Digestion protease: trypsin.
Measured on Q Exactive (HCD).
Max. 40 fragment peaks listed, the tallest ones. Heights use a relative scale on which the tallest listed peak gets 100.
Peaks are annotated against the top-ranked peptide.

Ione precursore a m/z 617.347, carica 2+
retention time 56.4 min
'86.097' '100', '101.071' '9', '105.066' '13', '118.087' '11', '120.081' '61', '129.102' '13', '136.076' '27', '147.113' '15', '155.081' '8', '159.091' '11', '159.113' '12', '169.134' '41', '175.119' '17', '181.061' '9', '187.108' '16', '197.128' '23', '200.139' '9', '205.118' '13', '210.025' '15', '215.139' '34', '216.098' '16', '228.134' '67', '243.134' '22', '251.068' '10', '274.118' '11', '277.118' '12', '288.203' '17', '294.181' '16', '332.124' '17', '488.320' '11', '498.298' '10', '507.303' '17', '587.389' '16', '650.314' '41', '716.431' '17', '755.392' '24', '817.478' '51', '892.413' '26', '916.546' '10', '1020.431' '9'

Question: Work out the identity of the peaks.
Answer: 175.119 [y1 +R]; 288.203 [y2 +I]; 488.320 [y4 +SI]; 587.389 [y5 +V]; 716.431 [y6 +E]; 817.478 [y7 +T]; 916.546 [y8 +V]; 507.303 [y9^2 +P]; 498.298 [y9-H2O^2]; 86.097 [L/I immonium]; 136.076 [Y immonium]

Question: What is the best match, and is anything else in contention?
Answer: YGPVTEVSIIR (99%)

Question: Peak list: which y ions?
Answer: y1, y2, y4, y5, y6, y7, y8 and y9.

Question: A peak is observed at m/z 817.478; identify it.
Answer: The peak at m/z 817.478 is y7: the last 7 residues (TEVSIIR), charge 1+.

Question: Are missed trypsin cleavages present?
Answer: The peptide contains none.

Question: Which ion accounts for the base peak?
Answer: m/z: 86.097 | Ion: L/I immonium | Description: the immonium ion of leucine or isoleucine